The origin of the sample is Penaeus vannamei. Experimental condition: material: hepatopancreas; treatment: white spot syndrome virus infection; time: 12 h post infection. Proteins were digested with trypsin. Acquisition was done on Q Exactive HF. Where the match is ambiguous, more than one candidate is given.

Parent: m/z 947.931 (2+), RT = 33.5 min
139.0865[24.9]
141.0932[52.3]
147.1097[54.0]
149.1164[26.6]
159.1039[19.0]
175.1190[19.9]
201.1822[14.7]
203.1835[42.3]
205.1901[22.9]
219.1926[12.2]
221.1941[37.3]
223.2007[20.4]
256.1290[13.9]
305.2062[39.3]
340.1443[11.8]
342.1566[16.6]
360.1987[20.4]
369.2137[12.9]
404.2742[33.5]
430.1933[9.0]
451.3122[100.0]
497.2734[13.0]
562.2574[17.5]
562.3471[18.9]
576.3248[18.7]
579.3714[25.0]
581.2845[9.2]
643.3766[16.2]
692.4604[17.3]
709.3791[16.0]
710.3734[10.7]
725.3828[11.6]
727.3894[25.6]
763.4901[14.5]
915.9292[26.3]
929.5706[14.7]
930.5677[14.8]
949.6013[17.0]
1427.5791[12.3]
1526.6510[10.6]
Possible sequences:
  [+304.2054]-VGDFAYNM[+15.9949]DSDNAR, probability 0.75
  another sequence or form, probability 0.25
Assignments:
ion	m/z
y(1)	175.1190
y(3)	360.1987
y(5)	562.2574
b(3)	576.3248
y(13)-CH4SO	1427.5791
parent-CH4SO^2	915.9292